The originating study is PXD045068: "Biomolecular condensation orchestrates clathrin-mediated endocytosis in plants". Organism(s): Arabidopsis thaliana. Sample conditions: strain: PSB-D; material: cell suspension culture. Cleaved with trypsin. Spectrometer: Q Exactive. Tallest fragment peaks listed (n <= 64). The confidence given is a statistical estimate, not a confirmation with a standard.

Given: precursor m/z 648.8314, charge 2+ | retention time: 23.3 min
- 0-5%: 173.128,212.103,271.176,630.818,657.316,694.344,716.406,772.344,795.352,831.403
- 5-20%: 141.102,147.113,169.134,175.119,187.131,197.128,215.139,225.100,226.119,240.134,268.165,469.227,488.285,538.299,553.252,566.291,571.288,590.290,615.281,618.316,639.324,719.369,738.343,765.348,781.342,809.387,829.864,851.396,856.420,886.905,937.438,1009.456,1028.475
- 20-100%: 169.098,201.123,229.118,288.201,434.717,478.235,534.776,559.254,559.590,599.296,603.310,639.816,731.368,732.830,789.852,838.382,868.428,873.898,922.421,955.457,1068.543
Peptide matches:
1. VELSHQDAELR (prob. 0.99)
Mods: none
Calculated monoisotopic mass: 1295.6470 Da
Precursor neutral mass: 1295.648 Da
Stretches of unproven order: A8-E9
Peak labels:
175.119 y1+
288.201 y2+
488.285 y4+
603.310 y5+
731.368 y6+
868.428 y7+
434.717 y7++
955.457 y8+
478.235 y8++
1068.543 y9+
534.776 y9++
599.296 y10++
229.118 b2+
566.291 b5+
694.344 b6+
809.387 b7+
1009.456 b9+
271.176 y2-NH3+
851.396 y7-NH3+
937.438 y8-H2O+
469.227 y8-H2O++
590.290 y10-H2O++
201.123 a2+
538.299 a5+
225.100 SH internal